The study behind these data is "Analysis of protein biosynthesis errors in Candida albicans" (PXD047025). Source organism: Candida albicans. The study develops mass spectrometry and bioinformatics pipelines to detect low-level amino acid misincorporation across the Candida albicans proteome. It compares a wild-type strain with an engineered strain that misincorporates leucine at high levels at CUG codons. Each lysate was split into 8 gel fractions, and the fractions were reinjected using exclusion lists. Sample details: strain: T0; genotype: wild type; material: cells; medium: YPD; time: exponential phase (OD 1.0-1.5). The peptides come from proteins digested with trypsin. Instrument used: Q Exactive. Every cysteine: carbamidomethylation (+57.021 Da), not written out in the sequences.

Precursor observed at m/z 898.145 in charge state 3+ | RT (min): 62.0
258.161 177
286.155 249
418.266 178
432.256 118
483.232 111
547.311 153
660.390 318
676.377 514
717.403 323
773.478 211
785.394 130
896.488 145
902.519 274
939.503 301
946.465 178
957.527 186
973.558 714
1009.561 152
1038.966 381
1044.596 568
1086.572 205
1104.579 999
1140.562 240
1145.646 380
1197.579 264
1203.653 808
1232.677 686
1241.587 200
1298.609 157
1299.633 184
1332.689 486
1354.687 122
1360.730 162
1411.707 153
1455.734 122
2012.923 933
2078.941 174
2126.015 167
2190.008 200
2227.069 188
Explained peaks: [(418.266, "y4"), (547.311, "y5"), (660.390, "y6"), (773.478, "y7"), (902.519, "y8"), (973.558, "y9"), (1044.596, "y10"), (1145.646, "y11"), (1232.677, "y12"), (1360.730, "y13"), (676.377, "b6"), (957.527, "b9"), (1104.579, "b10"), (1203.653, "b11"), (1332.689, "b12"), (939.503, "b9-H2O"), (1086.572, "b10-H2O")]
Top candidate: KPIHAEPPSFVEQSTAAEILETGIK - high
Molecular formula: C121H194N30O39; Calculated monoisotopic mass: 2691.4119 Da; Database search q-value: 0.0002; Source protein: ATP synthase subunit beta (ATP2, A0A1D8PKZ9); Order not shown by the fragments: K1-E6, P7-S9, T22-K25